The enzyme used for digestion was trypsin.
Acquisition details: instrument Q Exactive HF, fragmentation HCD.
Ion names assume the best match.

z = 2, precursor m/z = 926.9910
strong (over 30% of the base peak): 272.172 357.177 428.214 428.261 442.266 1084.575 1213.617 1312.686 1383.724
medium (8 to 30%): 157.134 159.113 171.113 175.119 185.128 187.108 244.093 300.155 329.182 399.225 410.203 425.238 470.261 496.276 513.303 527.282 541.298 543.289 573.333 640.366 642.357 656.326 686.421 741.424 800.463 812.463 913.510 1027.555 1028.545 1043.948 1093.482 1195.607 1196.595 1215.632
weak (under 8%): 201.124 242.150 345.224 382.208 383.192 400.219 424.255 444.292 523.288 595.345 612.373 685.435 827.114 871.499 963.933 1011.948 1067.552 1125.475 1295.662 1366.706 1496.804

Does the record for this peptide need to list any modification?
Yes. To be listed: deamidation on N15.

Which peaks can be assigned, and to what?
  175.119 y1 +R
  272.172 y2 +P
  428.261 y4 +GV
  543.289 y5 +N[Deamidated]
  642.357 y6 +V
  741.424 y7 +V
  812.463 y8 +A
  913.510 y9 +T
  1027.555 y10 +N
  1084.575 y11 +G
  1213.617 y12 +E
  1312.686 y13 +V
  1383.724 y14 +A
  1496.804 y15 +I
  171.113 b2 +LG
  242.150 b3 +A
  357.177 b4 +D
  470.261 b5 +I
  541.298 b6 +A
  640.366 b7 +V
  1067.552 y11-NH3
  1195.607 y12-H2O
  1196.595 y12-NH3
  1295.662 y13-NH3
  1366.706 y14-NH3
  523.288 b6-H2O
  329.182 a4
  442.266 a5
  513.303 a6
  612.373 a7
  157.134 internal-IA-CO
  185.128 internal-IA
  244.093 internal-GAD
  300.155 internal-ADI
  399.225 internal-DIAV

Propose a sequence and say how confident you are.
LGADIAVEGNTAVVN[Deamidated]GVPR - 0.99

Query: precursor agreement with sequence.
Error in ppm: -0.9 (calculated m/z 926.9918).

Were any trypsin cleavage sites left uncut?
No.